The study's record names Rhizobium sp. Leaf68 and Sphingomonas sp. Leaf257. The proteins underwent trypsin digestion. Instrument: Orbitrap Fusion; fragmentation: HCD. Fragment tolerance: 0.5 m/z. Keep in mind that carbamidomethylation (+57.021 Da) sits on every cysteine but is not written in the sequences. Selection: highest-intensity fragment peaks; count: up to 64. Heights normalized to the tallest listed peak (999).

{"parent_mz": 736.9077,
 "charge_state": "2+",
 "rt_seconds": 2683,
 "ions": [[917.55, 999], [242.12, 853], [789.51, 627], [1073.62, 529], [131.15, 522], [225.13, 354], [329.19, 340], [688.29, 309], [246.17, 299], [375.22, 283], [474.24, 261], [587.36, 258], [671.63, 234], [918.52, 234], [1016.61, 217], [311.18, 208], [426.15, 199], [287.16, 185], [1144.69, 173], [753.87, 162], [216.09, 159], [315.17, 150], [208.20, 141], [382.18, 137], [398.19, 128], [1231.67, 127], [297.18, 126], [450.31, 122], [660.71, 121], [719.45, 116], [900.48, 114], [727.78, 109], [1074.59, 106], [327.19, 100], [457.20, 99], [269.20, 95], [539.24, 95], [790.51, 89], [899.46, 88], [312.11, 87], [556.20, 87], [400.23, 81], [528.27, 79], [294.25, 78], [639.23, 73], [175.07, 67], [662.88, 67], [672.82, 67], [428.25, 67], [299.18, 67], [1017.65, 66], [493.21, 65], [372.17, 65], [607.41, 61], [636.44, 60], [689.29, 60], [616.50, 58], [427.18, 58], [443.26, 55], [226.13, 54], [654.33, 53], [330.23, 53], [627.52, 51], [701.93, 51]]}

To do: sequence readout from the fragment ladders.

Since the precursor at m/z 736.9077 has charge 2+, its neutral mass is 1471.801 Da.

y series, C-terminal residue first, counted from water plus a proton (19.018):
y1 175.07: +156.05 = R
y2 246.17: +71.10 = A
y3 375.22: +129.05 = E
y4 474.24: +99.02 = V
y5 587.36: +113.12 = L/I
y6 688.29: +100.93 = T
y7 789.51: +101.22 = T
y8 917.55: +128.04 = K/Q
y9 1016.61: +99.06 = V
y10 1073.62: +57.01 = G
y11 1144.69: +71.07 = A
y12 1231.67: +86.98 = S
Subtracting the last y ion from MH+: 241.14 = perhaps K/Q + L/I (order unknown)

The b ladder begins at 1.007 (a proton) and is read from the N-terminus:
b2 242.12: +241.11 = perhaps K/Q + L/I (order unknown)
b3 329.19: +87.07 = S
b4 400.23: +71.04 = A
b5 457.20: +56.97 = G
b6 556.20: +99.00 = V

Together the steps give <gap 241.11>SAGV(K/Q)TTLVEAR, with each open stretch written as its mass. L is written for L/I.

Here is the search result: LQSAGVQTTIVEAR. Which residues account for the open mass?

241.11 Da is LQ, whose residues add up to 241.143.
Its calculated mass is 1471.799 Da, and the precursor gives 1471.801.

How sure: very high, 99%
Annotated peaks: 175.07 -> y1; 246.17 -> y2; 375.22 -> y3; 474.24 -> y4; 587.36 -> y5; 688.29 -> y6; 789.51 -> y7; 917.55 -> y8; 1016.61 -> y9; 1073.62 -> y10; 1144.69 -> y11; 1231.67 -> y12; 616.50 -> y12^2; 242.12 -> b2; 329.19 -> b3; 400.23 -> b4; 457.20 -> b5; 556.20 -> b6; 899.46 -> y8-H2O; 900.48 -> y8-NH3; 450.31 -> y8-H2O^2; 607.41 -> y12-H2O^2; 225.13 -> b2-NH3; 311.18 -> b3-H2O; 382.18 -> b4-H2O; 539.24 -> b6-NH3; 372.17 -> a4; 727.78 -> precursor-H2O^2; 689.29 -> y6 iso1; 790.51 -> y7 iso1; 918.52 -> y8 iso1; 1017.65 -> y9 iso1; 1074.59 -> y10 iso1